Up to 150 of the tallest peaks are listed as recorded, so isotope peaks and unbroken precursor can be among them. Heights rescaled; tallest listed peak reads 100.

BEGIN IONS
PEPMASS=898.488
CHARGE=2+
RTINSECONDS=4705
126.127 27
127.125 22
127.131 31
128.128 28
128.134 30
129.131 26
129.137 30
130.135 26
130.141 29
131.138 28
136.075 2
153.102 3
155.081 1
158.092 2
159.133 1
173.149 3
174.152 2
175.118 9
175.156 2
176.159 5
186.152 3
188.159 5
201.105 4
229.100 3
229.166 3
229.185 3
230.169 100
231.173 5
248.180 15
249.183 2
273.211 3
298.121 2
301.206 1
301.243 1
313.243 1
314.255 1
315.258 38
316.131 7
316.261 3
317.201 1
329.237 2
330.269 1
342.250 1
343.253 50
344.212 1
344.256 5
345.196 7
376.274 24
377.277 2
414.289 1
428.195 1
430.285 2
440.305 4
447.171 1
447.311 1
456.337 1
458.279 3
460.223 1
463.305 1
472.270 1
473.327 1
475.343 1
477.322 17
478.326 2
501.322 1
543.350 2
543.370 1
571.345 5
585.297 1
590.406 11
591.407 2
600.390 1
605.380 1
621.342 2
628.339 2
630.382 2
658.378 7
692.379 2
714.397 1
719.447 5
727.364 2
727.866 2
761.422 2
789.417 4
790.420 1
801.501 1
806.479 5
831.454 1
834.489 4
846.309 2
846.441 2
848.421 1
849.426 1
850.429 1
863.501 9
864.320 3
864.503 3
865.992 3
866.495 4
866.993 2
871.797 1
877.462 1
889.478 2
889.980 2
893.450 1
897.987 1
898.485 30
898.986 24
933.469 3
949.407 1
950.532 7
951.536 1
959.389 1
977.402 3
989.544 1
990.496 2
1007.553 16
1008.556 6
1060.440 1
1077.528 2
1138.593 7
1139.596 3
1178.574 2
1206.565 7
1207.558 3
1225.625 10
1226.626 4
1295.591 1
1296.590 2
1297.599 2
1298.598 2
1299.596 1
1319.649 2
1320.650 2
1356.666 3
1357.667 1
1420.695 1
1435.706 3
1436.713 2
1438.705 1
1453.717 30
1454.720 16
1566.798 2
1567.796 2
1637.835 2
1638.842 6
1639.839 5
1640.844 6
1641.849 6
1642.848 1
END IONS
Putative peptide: [TMT6plex]-LPMSMGSGSEITK[TMT6plex] (secure, 99%)
Molecular formula: C71[13C]8H136N16[15N]2O24S2 | Matched intensity: 82% | From protein: GH09980p (pot, Q9VYS2) | Residues: 234-246 | Species: Drosophila melanogaster | Neutral mass: 1794.961 Da | Order taken from the database: none
Peak labels: 126.13 [reporter]; 127.13 [reporter]; 127.13 [reporter]; 128.13 [reporter]; 128.13 [reporter]; 129.13 [reporter]; 129.14 [reporter]; 130.14 [reporter]; 130.14 [reporter]; 131.14 [reporter]; 201.11 [int PM-CO]; 229.10 [int PM]; 230.17 [cleaved tag]; 231.17 [cleaved tag M+1]; 298.12 [int PMS-H2O]; 315.26 [a(1)]; 316.13 [int PMS]; 316.26 [a(1) M+1]; 343.25 [b(1)]; 344.26 [b(1) M+1]; 376.27 [y(1)]; 377.28 [y(1) M+1]; 440.31 [b(2)]; 447.17 [int PMSM]; 477.32 [y(2)]; 478.33 [y(2) M+1]; 543.35 [a(3)]; 571.35 [b(3)]; 590.41 [y(3)]; 591.41 [y(3) M+1]; 630.38 [a(4)]; 658.38 [b(4)]; 719.45 [y(4)]; 727.36 [y(12)(2+)]; 727.87 [y(12)(2+) M+1]; 761.42 [a(5)]; 789.42 [b(5)]; 790.42 [b(5) M+1]; 806.48 [y(5)]; 846.44 [b(6)]; 863.50 [y(6)]; 864.50 [y(6) M+1]; 889.48 [p-H2O(2+)]; 889.98 [p-H2O(2+) M+1]; 898.49 [p(2+)]; 898.99 [p(2+) M+1]; 933.47 [b(7)]; 950.53 [y(7)]; 951.54 [y(7) M+1]; 989.54 [y(8)-H2O]; 990.50 [b(8)]; 1007.55 [y(8)]; 1008.56 [y(8) M+1]; 1077.53 [b(9)]; 1138.59 [y(9)]; 1139.60 [y(9) M+1]; 1178.57 [a(10)]; 1206.57 [b(10)]; 1207.56 [b(10) M+1]; 1225.63 [y(10)]; 1226.63 [y(10) M+1]; 1319.65 [b(11)]; 1320.65 [b(11) M+1]; 1356.67 [y(11)]; 1357.67 [y(11) M+1]; 1420.70 [b(12)]; 1435.71 [y(12)-H2O]; 1436.71 [y(12)-H2O M+1]; 1453.72 [y(12)]; 1454.72 [y(12) M+1]

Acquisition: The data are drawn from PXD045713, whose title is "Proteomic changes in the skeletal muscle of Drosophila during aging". The sample was taken from Drosophila melanogaster. The proteins underwent trypsin digestion. Instrument used: Orbitrap Fusion. Fragmentation used: HCD.